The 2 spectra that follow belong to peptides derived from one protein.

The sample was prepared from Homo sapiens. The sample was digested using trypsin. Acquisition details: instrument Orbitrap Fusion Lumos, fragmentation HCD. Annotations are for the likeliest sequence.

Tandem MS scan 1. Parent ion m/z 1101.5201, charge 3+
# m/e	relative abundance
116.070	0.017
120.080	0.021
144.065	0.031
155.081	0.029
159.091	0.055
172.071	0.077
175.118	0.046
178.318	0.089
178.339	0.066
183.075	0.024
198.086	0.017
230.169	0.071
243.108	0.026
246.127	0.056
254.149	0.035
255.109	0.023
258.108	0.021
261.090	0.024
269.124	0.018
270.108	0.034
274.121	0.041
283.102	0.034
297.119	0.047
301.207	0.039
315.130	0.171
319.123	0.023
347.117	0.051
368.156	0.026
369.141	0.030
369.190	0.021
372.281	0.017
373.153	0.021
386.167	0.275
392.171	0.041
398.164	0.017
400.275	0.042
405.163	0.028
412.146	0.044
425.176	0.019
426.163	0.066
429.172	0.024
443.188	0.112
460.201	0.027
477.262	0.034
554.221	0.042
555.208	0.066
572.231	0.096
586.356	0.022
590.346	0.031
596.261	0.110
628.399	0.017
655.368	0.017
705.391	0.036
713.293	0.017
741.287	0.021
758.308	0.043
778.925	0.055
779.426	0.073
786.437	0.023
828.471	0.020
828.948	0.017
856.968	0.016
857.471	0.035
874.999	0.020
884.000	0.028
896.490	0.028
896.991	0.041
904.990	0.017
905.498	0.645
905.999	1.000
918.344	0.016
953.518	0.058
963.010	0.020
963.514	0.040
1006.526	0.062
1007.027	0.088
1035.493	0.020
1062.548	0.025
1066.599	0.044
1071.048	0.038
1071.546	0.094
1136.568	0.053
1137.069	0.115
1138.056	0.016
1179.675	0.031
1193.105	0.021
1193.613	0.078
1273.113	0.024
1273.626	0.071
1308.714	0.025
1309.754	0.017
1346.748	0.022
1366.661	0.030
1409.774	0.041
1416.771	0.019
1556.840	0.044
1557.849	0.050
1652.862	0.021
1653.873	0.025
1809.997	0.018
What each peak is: 175.118 (y1 +R), 392.171 (y3 +GC[Carbamidomethyl]), 596.261 (y5 +GF), 953.518 (y6 +K[TMT6plex]), 477.262 (y6++), 1066.599 (y7 +I), 1179.675 (y8 +L), 590.346 (y8++), 1308.714 (y9 +E), 1409.774 (y10 +T), 705.391 (y10++), 1556.840 (y11 +F), 778.925 (y11++), 856.968 (y13++ +GV), 1809.997 (y14 +P), 905.498 (y14++), 963.010 (y15++ +D), 1006.526 (y16++ +S), 1071.048 (y17++ +E), 1136.568 (y18++ +M), 1193.105 (y19++ +L), 1273.113 (y20++ +C[Carbamidomethyl]), 144.065 (b1 +[Acetyl]-T), 315.130 (b3 +GN), 386.167 (b4 +A), 443.188 (b5 +G), 572.231 (b6 +E), 758.308 (b7 +W), 918.344 (b8 +C[Carbamidomethyl]), 896.490 (y14-H2O++), 896.991 (y14-NH3++), 183.075 (b2-H2O), 297.119 (b3-H2O), 368.156 (b4-H2O), 369.141 (b4-NH3), 425.176 (b5-H2O), 426.163 (b5-NH3), 554.221 (b6-H2O), 555.208 (b6-NH3), 741.287 (b7-NH3), 116.070 (a1), 155.081 (int(PG)), 172.071 (int(GN)), 243.108 (int(GNA)), 246.127 (int(C[Carbamidomethyl]L-CO)), 254.149 (int(PGV)), 258.108 (int(AGE)), 261.090 (int(ME)), 270.108 (int(DPG)), 274.121 (int(C[Carbamidomethyl]L)), 319.123 (int(WC[Carbamidomethyl]-CO)), 347.117 (int(WC[Carbamidomethyl])), 373.153 (int(GEW)), 405.163 (int(C[Carbamidomethyl]LM)), 460.201 (int(WC[Carbamidomethyl]L)), 120.080 (imm(F)), 159.091 (imm(W)), 230.169 (tag ion), 779.426 (y11++ iso1), 905.999 (y14++ iso1), 963.514 (y15++ iso1), 1007.027 (y16++ iso1), 1071.546 (y17++ iso1), 1137.069 (y18++ iso1), 1273.626 (y20++ iso1), 1557.849 (y11 iso1)
Sequence: [Acetyl]-TGNAGEWC[Carbamidomethyl]LMESDPGVFTELIK[TMT6plex]GFGC[Carbamidomethyl]R
ID confidence: very high

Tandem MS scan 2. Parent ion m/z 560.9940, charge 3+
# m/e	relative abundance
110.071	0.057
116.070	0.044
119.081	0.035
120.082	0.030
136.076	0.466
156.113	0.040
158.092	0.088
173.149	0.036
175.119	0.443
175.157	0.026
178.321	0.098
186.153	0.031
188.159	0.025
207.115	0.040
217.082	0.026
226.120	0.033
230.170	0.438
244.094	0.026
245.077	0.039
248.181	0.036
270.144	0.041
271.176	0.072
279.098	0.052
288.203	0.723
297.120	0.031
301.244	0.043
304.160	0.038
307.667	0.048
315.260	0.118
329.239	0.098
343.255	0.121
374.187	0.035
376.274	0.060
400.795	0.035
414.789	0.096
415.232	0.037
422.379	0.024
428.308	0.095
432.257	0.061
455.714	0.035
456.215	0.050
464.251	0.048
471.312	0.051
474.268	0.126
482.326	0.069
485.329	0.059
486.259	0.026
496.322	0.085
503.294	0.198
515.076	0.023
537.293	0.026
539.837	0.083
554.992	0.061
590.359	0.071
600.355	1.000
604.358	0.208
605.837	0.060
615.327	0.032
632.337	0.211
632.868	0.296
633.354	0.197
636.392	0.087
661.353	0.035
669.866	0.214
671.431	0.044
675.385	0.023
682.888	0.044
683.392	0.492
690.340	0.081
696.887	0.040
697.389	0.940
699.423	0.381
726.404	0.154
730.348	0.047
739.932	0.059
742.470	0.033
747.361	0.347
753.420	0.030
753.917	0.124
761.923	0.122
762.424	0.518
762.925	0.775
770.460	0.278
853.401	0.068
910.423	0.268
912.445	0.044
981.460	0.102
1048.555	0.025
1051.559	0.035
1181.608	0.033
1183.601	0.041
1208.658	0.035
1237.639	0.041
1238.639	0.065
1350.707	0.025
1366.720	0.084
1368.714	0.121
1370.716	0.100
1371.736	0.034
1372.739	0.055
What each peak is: 175.119 (y1 +R), 288.203 (y2 +I), 474.268 (y4 +GE), 690.340 (y6 +SE), 853.401 (y7 +Y), 605.837 (y8++ +K[TMT6plex]), 669.866 (y9++ +Q), 343.255 (b1 +[TMT6plex]-I), 471.312 (b2 +Q), 414.789 (b3++ +K[TMT6plex]), 496.322 (b4++ +Y), 539.837 (b5++ +S), 604.358 (b6++ +E), 632.868 (b7++ +G), 697.389 (b8++ +E), 158.092 (y1-NH3), 271.176 (y2-NH3), 661.353 (y9-NH3++), 315.260 (a1), 554.992 (precursor-H2O+++), 136.076 (imm(Y)), 230.170 (tag ion)
Sequence: [TMT6plex]-IQK[TMT6plex]YSEGEIR
ID confidence: very high

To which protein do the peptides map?
Ubiquitin carboxyl-terminal hydrolase isozyme L5 (UCHL5, Q9Y5K5).

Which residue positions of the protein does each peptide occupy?
TGNAGEWCLMESDPGVFTELIKGFGCR (2-28), IQKYSEGEIR (208-217).

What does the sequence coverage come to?
11% coverage, from 37 of 329 residues.